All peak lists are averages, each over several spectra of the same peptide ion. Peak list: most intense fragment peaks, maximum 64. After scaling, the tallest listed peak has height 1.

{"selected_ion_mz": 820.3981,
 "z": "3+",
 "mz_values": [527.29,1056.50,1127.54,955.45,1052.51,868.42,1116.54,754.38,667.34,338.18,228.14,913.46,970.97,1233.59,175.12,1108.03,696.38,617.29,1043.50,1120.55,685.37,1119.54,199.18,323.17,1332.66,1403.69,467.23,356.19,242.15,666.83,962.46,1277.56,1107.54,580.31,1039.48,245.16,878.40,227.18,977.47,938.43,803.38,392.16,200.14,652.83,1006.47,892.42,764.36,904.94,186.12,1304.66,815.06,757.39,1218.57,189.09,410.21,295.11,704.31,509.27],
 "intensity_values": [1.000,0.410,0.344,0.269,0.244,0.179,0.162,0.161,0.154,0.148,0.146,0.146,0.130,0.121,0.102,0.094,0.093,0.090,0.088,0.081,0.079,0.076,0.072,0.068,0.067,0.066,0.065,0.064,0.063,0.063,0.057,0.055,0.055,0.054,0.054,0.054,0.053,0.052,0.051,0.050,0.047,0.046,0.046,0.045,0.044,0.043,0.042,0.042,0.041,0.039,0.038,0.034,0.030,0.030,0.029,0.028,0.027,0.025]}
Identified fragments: 175.12: y1, 189.09: int. TS, 200.14: a3, 228.14: b3, 242.15: int. IQ, 338.18: y2, 356.19: b4, 467.23: y3, 580.31: y4, 666.83: b12(2+), 667.34: y5, 754.38: y6, 868.42: y7, 904.94: y16-17(2+), 913.46: y16(2+), 938.43: y8-17, 955.45: y8, 962.46: y17-17(2+), 970.97: y17(2+), 1039.48: y9-17, 1043.50: y18-18(2+), 1052.51: y18(2+), 1056.50: y9, 1107.54: y19-18(2+), 1108.03: y19-17(2+), 1116.54: y19(2+), 1119.54: b10, 1120.55: b10 isotope, 1127.54: y10, 1233.59: b11, 1304.66: a12, 1332.66: b12, 1403.69: b13
Candidate sequences:
* GGIQYDTRLDNVATSNSSIEYR	99%
Modifications: none; Calculated monoisotopic mass: 2458.1724 Da; Backbone bonds with an ion: 16 of 21; Species: Escherichia coli

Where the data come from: Source species: Escherichia coli. Dissociation method: HCD.